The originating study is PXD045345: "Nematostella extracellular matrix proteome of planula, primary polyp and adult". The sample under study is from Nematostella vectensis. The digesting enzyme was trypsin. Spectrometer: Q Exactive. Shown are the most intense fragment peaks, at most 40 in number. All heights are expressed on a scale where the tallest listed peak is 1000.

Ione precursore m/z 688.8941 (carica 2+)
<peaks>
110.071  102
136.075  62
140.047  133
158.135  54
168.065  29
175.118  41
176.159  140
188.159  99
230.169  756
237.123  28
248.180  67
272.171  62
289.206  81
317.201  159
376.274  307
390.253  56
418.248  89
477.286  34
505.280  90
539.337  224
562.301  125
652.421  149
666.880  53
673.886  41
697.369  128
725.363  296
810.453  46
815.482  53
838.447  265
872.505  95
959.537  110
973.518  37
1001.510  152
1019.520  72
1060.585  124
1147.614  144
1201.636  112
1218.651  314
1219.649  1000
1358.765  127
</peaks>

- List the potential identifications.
  [+229.1629]-STSGYLYK[+229.1629]
Certainty: very strong, 99%

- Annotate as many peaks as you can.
  136.075  Imm-Y
230.169  whole tag
289.206  a1
317.201  b1
376.274  y1
390.253  a2
418.248  b2
477.286  a3
505.280  b3
539.337  y2
562.301  b4
652.421  y3
697.369  a5
725.363  b5
810.453  a6
815.482  y4
838.447  b6
872.505  y5
959.537  y6
973.518  a7
1001.510  b7
1060.585  y7

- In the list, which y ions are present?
  y1, y2, y3, y4, y5, y6 and y7.

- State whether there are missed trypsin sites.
  There are none.

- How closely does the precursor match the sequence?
  Calc. m/z 688.8949, error -1.2 ppm.

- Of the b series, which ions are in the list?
  b1, b2, b3, b4, b5, b6 and b7.